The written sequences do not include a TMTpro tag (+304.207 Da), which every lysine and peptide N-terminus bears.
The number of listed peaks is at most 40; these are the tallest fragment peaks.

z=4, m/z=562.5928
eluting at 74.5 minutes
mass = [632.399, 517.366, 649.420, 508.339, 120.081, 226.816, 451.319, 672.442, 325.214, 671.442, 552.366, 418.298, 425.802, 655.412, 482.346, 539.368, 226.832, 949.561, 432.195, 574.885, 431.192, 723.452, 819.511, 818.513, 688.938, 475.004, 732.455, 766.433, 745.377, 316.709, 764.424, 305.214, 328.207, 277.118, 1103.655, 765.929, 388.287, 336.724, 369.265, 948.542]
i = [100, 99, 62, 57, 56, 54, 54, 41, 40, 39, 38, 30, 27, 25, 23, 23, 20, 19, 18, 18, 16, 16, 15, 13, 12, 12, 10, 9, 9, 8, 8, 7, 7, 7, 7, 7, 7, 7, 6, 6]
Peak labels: Imm-F (120.081) | internal EF (277.118) | cleaved tag (305.214) | y3^2 (328.207) | b1^2 (369.265) | b2^2 (425.802) | y1 (451.319) | b3^2 (482.346) | y2 (508.339) | b4^2 (539.368) | b5^2 (574.885) | b6^2 (632.399) | y3 (655.412) | b7^2 (688.938) | b8-H2O^2 (723.452) | b8^2 (732.455) | y4-H2O (766.433)
Peptide call: KLLNADISEFGK
Confidence in the match: 0.99
Other contenders: none
Elemental formula: C84[13C]21H174N18[15N]6O28; Monoisotopic mass: 2246.3456 Da; Precursor error: -1.6 ppm; Explained intensity: 44%; Bonds covered: 11 of 11

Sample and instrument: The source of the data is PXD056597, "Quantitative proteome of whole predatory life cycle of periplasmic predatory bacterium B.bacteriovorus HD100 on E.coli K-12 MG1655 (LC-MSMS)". The sample originates from Bdellovibrio bacteriovorus HD100. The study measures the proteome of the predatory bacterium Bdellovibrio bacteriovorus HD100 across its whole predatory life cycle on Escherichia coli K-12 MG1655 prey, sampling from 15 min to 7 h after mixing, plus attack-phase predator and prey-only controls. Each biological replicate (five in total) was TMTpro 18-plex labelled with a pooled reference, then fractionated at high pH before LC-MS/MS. Sample conditions: strain: HD100 and K-12 MG1655; material: cell pellet; genotype: wild type; medium: Ca/HEPES buffer. Proteins were cut into peptides with trypsin. Spectra were acquired on Orbitrap Fusion Lumos.